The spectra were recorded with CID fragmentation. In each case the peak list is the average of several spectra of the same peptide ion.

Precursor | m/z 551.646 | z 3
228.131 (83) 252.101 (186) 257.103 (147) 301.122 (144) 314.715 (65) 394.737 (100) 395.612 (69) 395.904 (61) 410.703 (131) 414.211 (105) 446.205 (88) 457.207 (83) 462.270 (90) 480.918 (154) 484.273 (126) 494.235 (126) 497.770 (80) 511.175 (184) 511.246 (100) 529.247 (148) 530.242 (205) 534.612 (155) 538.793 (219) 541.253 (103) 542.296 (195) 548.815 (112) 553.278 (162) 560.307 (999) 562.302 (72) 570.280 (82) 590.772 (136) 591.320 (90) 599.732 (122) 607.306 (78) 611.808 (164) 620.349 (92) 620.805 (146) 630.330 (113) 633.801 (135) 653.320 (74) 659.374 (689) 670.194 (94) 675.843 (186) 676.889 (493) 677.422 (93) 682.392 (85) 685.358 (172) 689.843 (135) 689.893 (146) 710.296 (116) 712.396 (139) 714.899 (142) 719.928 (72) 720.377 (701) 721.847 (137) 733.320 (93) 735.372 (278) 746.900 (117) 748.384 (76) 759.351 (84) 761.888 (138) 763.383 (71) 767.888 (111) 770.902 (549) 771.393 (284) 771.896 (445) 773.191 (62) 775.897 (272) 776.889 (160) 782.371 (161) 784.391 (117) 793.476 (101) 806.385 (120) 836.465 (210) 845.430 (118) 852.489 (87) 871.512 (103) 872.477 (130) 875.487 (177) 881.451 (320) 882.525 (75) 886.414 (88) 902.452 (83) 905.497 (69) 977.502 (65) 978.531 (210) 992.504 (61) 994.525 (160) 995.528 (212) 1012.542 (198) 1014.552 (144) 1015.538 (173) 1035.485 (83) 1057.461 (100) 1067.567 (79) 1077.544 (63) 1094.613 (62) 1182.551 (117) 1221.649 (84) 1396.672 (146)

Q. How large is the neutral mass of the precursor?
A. It comes to 1651.916 Da, via (m/z − 1.00728) × 3.

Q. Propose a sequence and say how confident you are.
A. NWIRPDVIVQIGSR, probability 99%

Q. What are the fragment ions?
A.
ion	m/z
b2	301.122
b3	414.211
b8++	497.770
b9-NH3++	538.793
y10++	542.296
b4-NH3	553.278
y5	560.307
y11++	620.349
y6	659.374
y12++	676.889
b6	782.371
y8	871.512
b7	881.451
b8-NH3	977.502
b8	994.525
b10	1221.649

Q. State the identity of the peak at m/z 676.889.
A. m/z 676.889 is y12++: the last 12 residues (IRPDVIVQIGSR), charge 2+.